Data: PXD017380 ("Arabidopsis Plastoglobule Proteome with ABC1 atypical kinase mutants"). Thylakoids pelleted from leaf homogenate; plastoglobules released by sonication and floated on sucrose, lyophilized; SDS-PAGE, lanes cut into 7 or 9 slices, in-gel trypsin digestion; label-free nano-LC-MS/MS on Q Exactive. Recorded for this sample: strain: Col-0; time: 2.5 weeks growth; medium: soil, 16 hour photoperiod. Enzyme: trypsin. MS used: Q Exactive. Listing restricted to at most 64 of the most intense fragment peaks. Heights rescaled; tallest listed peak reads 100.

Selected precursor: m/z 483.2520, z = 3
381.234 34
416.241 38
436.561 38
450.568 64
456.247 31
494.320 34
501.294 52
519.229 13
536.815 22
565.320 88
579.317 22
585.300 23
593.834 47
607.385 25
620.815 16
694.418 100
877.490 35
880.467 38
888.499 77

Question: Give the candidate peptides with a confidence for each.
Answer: NM(+15.99)GGALGHSLLAYK [almost certain]

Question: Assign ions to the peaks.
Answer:
y7^2: 416.241
y9^2: 501.294
y10^2: 536.815
y11^2: 565.320
y12^2: 593.834
y5: 607.385
y6: 694.418
y8: 888.499

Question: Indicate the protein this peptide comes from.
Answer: Adenylosuccinate lyase (At4g18440, Q8RY94), residues 418 to 431; it is shared, with other genes numbering 8.

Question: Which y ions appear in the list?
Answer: y5, y6, y7, y8, y9, y10, y11 and y12.

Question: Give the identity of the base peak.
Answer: The identity of the m/z 694.418 peak is y6: the last 6 residues (SLLAYK), charge 1+.